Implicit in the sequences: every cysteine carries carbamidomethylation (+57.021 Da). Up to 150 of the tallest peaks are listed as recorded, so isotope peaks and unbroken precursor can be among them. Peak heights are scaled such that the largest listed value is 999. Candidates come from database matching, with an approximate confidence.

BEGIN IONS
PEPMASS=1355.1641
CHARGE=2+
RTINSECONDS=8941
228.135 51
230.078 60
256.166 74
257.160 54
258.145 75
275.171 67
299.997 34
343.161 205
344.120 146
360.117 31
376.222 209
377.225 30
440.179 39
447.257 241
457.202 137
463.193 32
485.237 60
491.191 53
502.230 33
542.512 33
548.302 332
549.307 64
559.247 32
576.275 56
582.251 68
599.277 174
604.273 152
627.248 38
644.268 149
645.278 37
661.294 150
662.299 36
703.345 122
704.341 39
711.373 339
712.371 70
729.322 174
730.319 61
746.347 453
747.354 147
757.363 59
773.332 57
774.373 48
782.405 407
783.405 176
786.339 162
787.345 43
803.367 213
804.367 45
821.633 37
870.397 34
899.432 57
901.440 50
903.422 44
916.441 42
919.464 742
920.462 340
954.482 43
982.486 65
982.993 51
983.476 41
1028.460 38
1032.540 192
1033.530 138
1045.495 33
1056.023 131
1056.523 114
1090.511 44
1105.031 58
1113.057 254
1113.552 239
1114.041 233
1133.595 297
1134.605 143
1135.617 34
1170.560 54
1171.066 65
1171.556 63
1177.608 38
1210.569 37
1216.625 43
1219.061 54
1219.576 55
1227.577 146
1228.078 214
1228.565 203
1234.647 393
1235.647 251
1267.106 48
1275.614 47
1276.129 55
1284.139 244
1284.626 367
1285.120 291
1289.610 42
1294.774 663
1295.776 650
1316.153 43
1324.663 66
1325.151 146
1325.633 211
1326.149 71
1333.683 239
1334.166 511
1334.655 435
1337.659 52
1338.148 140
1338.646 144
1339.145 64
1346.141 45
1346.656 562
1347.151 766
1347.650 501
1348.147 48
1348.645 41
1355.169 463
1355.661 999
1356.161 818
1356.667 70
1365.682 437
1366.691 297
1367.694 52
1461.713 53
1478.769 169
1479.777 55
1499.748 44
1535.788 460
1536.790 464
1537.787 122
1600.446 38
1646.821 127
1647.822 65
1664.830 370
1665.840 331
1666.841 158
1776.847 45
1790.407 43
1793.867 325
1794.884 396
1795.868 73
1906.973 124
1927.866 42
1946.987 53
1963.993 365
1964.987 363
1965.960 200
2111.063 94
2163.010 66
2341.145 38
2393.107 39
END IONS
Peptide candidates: no confident match

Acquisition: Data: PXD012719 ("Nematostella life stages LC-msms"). The sample originates from Nematostella vectensis. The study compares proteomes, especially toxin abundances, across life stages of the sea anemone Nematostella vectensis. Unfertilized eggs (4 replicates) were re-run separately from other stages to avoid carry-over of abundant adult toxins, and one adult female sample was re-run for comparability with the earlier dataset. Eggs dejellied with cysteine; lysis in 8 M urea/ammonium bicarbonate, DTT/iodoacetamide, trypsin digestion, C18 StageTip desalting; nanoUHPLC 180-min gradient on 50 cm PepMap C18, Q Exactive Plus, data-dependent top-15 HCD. Peptides were generated by digestion with trypsin. Fragmentation = HCD.